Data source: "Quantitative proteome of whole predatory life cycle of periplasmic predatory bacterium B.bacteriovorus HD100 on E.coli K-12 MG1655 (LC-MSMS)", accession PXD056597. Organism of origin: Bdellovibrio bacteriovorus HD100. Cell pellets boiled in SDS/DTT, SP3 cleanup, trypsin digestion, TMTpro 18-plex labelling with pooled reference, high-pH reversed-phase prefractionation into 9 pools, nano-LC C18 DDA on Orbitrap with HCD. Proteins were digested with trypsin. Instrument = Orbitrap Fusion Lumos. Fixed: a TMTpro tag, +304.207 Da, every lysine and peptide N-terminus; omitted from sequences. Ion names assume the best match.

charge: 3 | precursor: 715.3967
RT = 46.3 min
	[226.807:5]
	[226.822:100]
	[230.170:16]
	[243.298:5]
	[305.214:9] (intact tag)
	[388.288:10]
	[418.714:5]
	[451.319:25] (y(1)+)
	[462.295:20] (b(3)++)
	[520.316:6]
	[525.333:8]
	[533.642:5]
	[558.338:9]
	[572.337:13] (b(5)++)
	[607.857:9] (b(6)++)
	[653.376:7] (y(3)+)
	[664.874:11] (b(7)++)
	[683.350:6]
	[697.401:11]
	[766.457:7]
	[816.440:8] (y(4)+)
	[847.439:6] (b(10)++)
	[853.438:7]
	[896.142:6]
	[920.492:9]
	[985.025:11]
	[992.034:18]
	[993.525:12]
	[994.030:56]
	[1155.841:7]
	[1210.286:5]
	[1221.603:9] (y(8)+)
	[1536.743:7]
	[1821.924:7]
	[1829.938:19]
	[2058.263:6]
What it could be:
* AKDGYANYSDK - very strong
Mass error: -2.3 ppm | Share of listed intensity explained: 25% | Bond coverage: 6 of 10 | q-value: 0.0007 | From protein: Cytochrome c domain-containing protein (Bd3821, Q6MGV0) | Residues: 245-255 | Species: Bdellovibrio bacteriovorus | Residues the ladder does not order: A1-D3, G4-Y5, S9-D10